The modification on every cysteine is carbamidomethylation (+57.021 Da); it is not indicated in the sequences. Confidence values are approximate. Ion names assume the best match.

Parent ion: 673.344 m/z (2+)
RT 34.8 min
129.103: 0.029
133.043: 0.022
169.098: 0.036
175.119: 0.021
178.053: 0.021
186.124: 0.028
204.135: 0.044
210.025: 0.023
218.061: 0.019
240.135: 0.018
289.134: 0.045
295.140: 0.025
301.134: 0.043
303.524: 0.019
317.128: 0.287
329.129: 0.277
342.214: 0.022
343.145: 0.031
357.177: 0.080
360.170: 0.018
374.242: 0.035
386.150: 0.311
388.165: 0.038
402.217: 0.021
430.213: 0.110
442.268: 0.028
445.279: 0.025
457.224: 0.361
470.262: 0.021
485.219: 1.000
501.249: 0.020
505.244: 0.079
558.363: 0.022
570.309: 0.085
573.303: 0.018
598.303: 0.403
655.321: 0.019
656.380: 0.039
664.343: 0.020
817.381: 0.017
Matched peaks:
y1+ +R 175.12
y7+ 817.38
y4-H2O+ 402.22
y8-NH3++ 457.22
b2-H2O+ 240.14
precursor-H2O++ 664.34
Rank 1: EKASLAYYASSR
Estimated probability: 0.60
Competing matches: none
Precursor neutral mass: 1344.673 Da

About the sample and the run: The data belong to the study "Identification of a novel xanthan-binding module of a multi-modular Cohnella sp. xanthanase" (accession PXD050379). Species sampled: Cohnella sp. Sample details: strain: 56 VKM B-36720; genome: JAZDQE000000000; material: culture supernatant (secretome); extract: in-gel tryptic digest. For digestion, trypsin was used. Acquisition details: instrument Q Exactive HF, fragmentation HCD.